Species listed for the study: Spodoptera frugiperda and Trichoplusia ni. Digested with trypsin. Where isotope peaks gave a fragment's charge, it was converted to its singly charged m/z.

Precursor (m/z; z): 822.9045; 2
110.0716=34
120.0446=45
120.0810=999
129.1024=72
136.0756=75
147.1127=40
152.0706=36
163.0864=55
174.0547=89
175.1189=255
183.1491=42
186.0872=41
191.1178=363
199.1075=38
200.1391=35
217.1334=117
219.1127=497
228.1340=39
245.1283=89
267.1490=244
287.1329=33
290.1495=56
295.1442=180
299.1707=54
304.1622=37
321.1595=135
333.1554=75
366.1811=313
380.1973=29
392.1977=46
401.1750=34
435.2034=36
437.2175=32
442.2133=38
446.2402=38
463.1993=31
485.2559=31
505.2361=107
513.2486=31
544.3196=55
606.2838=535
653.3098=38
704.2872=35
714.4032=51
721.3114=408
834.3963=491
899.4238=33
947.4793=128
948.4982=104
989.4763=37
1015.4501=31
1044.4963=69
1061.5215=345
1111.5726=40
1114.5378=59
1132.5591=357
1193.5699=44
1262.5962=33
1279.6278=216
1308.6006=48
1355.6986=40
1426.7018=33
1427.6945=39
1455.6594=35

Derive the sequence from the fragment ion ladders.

A precursor at m/z 822.9045 with charge 2+ means a neutral mass of 1643.794 Da.

y series, C-terminal residue first, counted from water plus a proton (19.018):
y1 175.1189: +156.1011 = R
y2 304.1622: +129.0433 = E
y4 505.2361: +201.0739 = possibly N + S (order not shown)
y5 606.2838: +101.0477 = T
y6 721.3114: +115.0276 = D
y7 834.3963: +113.0849 = L/I
y8 947.4793: +113.0830 = L/I
y9 1061.5215: +114.0422 = N
y10 1132.5591: +71.0376 = A
y11 1279.6278: +147.0687 = F
y12 1426.7018: +147.0740 = F
The last y ion falls 218.10 short of MH+, which corresponds to possibly A + F (order not shown)

b series (read from the N-terminus; start 1.007, a proton):
b2 219.1127: +218.1054 = possibly A + F (order not shown)
b3 366.1811: +147.0684 = F
b4 513.2486: +147.0675 = F

So far the sequence reads <gap 218.1054>FFANLLDT<gap 201.0739>ER, with masses in place of the unread parts. L stands for leucine or isoleucine, which have the same mass.

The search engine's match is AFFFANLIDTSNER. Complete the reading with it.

218.1054: AF, 218.106 by calculation
201.0739: SN, 201.075 by calculation
Total: 1643.794 Da calculated, 1643.794 Da from the precursor.

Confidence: confident
Ion assignments:
ion	m/z
immonium F	120.0810
y1	175.1189
internal-AN	186.0872
a2	191.1178
internal-NL-CO	200.1391
b2	219.1127
internal-NL	228.1340
internal-FF-CO	267.1490
y2-NH3	287.1329
internal-FF	295.1442
internal-ANL	299.1707
y2	304.1622
internal-FAN	333.1554
b3	366.1811
y3-NH3	401.1750
internal-FFF	442.2133
internal-FANL	446.2402
a4	485.2559
y4	505.2361
b4	513.2486
y5	606.2838
y6-NH3	704.2872
y6	721.3114
y7	834.3963
y8	947.4793
y9-NH3	1044.4963
y9	1061.5215
y10	1132.5591
y11-NH3	1262.5962
y11	1279.6278
y12	1426.7018
y12 iso1	1427.6945